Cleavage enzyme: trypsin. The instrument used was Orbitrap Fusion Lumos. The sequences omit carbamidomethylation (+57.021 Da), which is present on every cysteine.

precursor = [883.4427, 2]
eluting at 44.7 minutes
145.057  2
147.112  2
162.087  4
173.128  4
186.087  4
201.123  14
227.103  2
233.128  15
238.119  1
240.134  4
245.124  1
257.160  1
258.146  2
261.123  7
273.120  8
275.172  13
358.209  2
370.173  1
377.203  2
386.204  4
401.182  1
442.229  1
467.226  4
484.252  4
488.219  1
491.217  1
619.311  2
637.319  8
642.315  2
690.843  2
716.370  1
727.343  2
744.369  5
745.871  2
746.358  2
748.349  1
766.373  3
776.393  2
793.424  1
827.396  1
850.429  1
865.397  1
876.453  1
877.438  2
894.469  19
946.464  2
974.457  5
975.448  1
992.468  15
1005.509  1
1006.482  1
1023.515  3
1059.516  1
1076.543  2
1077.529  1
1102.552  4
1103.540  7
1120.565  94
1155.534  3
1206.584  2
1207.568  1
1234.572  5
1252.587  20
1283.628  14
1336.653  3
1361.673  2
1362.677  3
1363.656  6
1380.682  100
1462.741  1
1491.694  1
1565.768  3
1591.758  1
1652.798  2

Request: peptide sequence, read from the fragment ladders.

With a charge of 2+, the precursor at m/z 883.4427 amounts to 1764.871 Da as a neutral molecule.

y ions in order from the C-terminus, measured from water plus a proton (19.018):
y1 147.112: +128.094 = K
y3 377.203: +230.091 = possibly E + T, or M + V (order not shown)
y5 637.319: +260.116 = possibly L/I + M(+15.99), or P + Y (order not shown)
y6 793.424: +156.105 = R
y7 894.469: +101.045 = T
y8 1023.515: +129.046 = E
y9 1120.565: +97.050 = P
y10 1283.628: +163.063 = Y
y11 1380.682: +97.054 = P
y13 1565.768: +185.086 = possibly A + N, or G + Q (order not shown)
y14 1652.798: +87.030 = S
The whole peptide (MH+) lies 113.08 above the last y ion, matching L/I

b series from the N-terminal end, starting value H+ (1.007):
b2 201.123: +200.116 = possibly L/I + S, or T + V (order not shown)
b3 258.146: +57.023 = G
b4 386.204: +128.058 = Q

Putting the steps together: LSGQPYPETR[260.116][230.091]K. This is not a full sequence. Each L may be isoleucine.

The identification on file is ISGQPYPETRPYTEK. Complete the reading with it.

Gap 260.116 -> PY (260.116)
Gap 230.091 -> TE (230.090)
Calculated mass 1764.868 Da; observed 1764.871 Da.

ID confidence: 0.99
Ions assigned: 147.112 is y_1 | 173.128 is a_2 | 186.087 is internal GQ | 201.123 is b_2 | 227.103 is internal PE | 233.128 is internal PY-CO | 240.134 is b_3-H2O | 258.146 is b_3 | 261.123 is internal PY | 273.120 is internal SGQ | 358.209 is a_4 | 370.173 is internal SGQP | 377.203 is y_3 | 386.204 is b_4 | 484.252 is internal PETR | 491.217 is internal YPET | 619.311 is y_5-H2O | 637.319 is y_5 | 642.315 is y_10²⁺ | 690.843 is y_11²⁺ | 744.369 is internal PYPETR | 745.871 is b_13²⁺ | 746.358 is y_12-NH3²⁺ | 776.393 is y_6-NH3 | 793.424 is y_6 | 876.453 is y_7-H2O | 877.438 is y_7-NH3 | 894.469 is y_7 | 1005.509 is y_8-H2O | 1006.482 is y_8-NH3 | 1023.515 is y_8 | 1102.552 is y_9-H2O | 1103.540 is y_9-NH3 | 1120.565 is y_9 | 1283.628 is y_10 | 1362.677 is y_11-H2O | 1363.656 is y_11-NH3 | 1380.682 is y_11 | 1491.694 is y_12-NH3 | 1565.768 is y_13 | 1652.798 is y_14